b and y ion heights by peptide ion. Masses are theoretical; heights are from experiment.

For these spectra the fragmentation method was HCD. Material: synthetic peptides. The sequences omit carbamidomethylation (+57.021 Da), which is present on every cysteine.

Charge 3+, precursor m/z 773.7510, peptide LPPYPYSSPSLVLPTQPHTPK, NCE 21
[147.113,10] = y1
[211.144,340] = b2
[244.166,80] = y2
[308.197,40] = b3
[345.213,30] = y3
[453.246,350] = y8²⁺
[471.260,220] = b4
[509.788,180] = y9²⁺
[559.322,30] = y10²⁺
[568.313,10] = b5
[579.325,100] = y5
[615.864,10] = y11²⁺
[707.383,20] = y6
[731.376,30] = b6
[751.422,10] = y14²⁺
[794.938,20] = y15²⁺
[808.431,40] = y7
[818.408,30] = b7
[876.470,20] = y16²⁺
[905.484,1000] = y8
[924.996,480] = y17²⁺
[988.020,20] = b18²⁺
[1006.528,40] = y18²⁺
[1018.568,150] = y9
[1038.544,80] = b19²⁺
[1055.054,830] = y19²⁺
[1089.525,60] = b10
[1117.636,40] = y10
[1202.609,150] = b11
[1301.678,230] = b12
[1414.762,120] = b13

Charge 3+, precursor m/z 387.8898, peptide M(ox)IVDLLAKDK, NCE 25
[147.113,110] = y1
[195.621,20] = y3²⁺
[231.140,140] = y4²⁺
[261.127,120] = b2
[262.140,210] = y2
[287.682,130] = y5²⁺
[344.224,290] = y6²⁺
[390.235,190] = y3
[401.737,280] = y7²⁺
[451.271,800] = y8²⁺
[461.272,1000] = y4
[475.222,190] = b4
[507.813,140] = y9²⁺
[574.356,270] = y5
[588.306,80] = b5
[687.440,130] = y6
[802.467,180] = y7
[901.535,10] = y8

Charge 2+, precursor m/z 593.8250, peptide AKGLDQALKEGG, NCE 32
[133.061,120] = y2
[200.139,670] = b2
[257.161,140] = b3
[262.103,140] = y3
[370.245,100] = b4
[390.198,960] = y4
[399.229,50] = b8²⁺
[463.277,20] = b9²⁺
[485.272,230] = b5
[503.282,360] = y5
[527.798,370] = b10²⁺
[556.309,170] = b11²⁺
[558.306,590] = y11²⁺
[574.320,270] = y6
[613.330,170] = b6
[684.367,350] = b7
[702.378,220] = y7
[797.452,510] = b8
[817.405,420] = y8
[925.547,180] = b9
[930.489,100] = y9
[987.511,1000] = y10

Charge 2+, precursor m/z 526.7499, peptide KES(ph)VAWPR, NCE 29
[175.119,426] = y1
[258.145,590] = b2
[272.172,1000] = y2
[458.251,607] = y3
[529.288,1000] = y4
[595.249,82] = b5
[628.357,787] = y5
[781.328,164] = b6
[795.355,246] = y6
[924.398,115] = y7

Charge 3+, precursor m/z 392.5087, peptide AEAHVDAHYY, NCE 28
[182.081,310] = y1
[201.087,320] = b2
[205.095,30] = b4²⁺
[272.124,10] = b3
[345.145,820] = y2
[409.183,90] = b4
[416.191,130] = b8²⁺
[452.701,1000] = y7²⁺
[482.203,150] = y3
[488.220,790] = y8²⁺
[508.251,20] = b5
[552.741,490] = y9²⁺
[553.241,490] = y4
[623.278,220] = b6
[668.267,270] = y5
[694.315,130] = b7
[767.336,370] = y6
[831.374,20] = b8
[904.395,50] = y7

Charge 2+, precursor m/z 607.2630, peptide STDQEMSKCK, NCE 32
[147.113,360] = y1
[189.087,730] = b2
[304.114,130] = b3
[307.143,790] = y2
[432.173,170] = b4
[435.238,260] = y3
[455.710,300] = y7²⁺
[513.223,770] = y8²⁺
[522.270,670] = y4
[561.215,160] = b5
[563.747,400] = y9²⁺
[653.311,1000] = y5
[782.354,610] = y6
[910.412,380] = y7
[1025.439,910] = y8
[1067.413,130] = b9

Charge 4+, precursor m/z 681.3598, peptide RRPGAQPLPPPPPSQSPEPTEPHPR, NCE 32
[175.119,20] = y1
[253.645,50] = y4²⁺
[255.149,20] = b7³⁺
[272.172,120] = y2
[292.844,330] = b8³⁺
[313.210,20] = b2
[325.195,1000] = b9³⁺
[333.693,70] = b6²⁺
[357.545,510] = b10³⁺
[382.220,10] = b7²⁺
[389.896,250] = b11³⁺
[409.231,30] = y3
[417.217,410] = y7²⁺
[422.247,80] = b12³⁺
[438.762,680] = b8²⁺
[481.738,20] = y8²⁺
[483.609,50] = b14³⁺
[487.288,160] = b9²⁺
[506.283,270] = y4
[530.265,210] = y9²⁺
[535.815,220] = b10²⁺
[555.306,100] = b16³⁺
[573.781,90] = y10²⁺
[584.341,500] = b11²⁺
[632.867,160] = b12²⁺
[635.326,60] = y5
[681.326,430] = y12²⁺
[724.910,280] = b14²⁺
[736.374,60] = y6
[778.379,50] = y14²⁺
[788.939,280] = b15²⁺
[832.455,400] = b16²⁺
[833.426,850] = y7
[875.431,20] = y16²⁺
[923.958,20] = y17²⁺
[945.503,170] = b18²⁺
[962.469,80] = y8
[1059.522,570] = y9
[1109.074,30] = b21²⁺
[1146.554,130] = y10
[1274.612,30] = y11
[1361.644,40] = y12
[1458.697,60] = y13

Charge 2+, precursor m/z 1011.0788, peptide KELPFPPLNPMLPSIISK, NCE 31
[147.113,121] = y1
[234.145,333] = y2
[258.145,30] = b2
[347.229,212] = y3
[371.229,394] = b3
[460.313,61] = y4
[468.282,61] = b4
[547.345,30] = y5
[567.321,61] = b10²⁺
[615.350,606] = b5
[632.842,61] = b11²⁺
[644.398,697] = y6
[689.384,121] = b12²⁺
[703.907,1000] = y13²⁺
[757.482,91] = y7
[825.968,30] = y15²⁺
[882.510,151] = y16²⁺
[922.540,61] = b8
[985.575,424] = y9
[1036.583,212] = b9
[1099.618,30] = y10
[1264.676,61] = b11
[1309.755,182] = y12
[1377.760,424] = b12
[1406.808,636] = y13
[1650.929,121] = y15

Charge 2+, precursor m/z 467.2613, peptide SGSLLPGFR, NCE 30
[145.061,60] = b2
[175.119,50] = y1
[232.093,140] = b3
[238.634,40] = y4²⁺
[295.176,20] = y5²⁺
[345.177,90] = b4
[379.209,30] = y3
[395.235,20] = y7²⁺
[458.261,40] = b5
[476.262,1000] = y4
[589.346,290] = y5
[702.430,100] = y6
[789.462,60] = y7
[846.483,20] = y8

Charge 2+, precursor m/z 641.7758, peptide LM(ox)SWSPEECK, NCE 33
[147.113,60] = y1
[261.127,420] = b2
[307.143,400] = y2
[331.644,30] = y5²⁺
[348.159,130] = b3
[375.160,10] = y6²⁺
[436.186,160] = y3
[565.229,70] = y4
[662.281,1000] = y5
[749.313,600] = y6
[935.393,180] = y7
[1022.425,590] = y8
[1169.460,30] = y9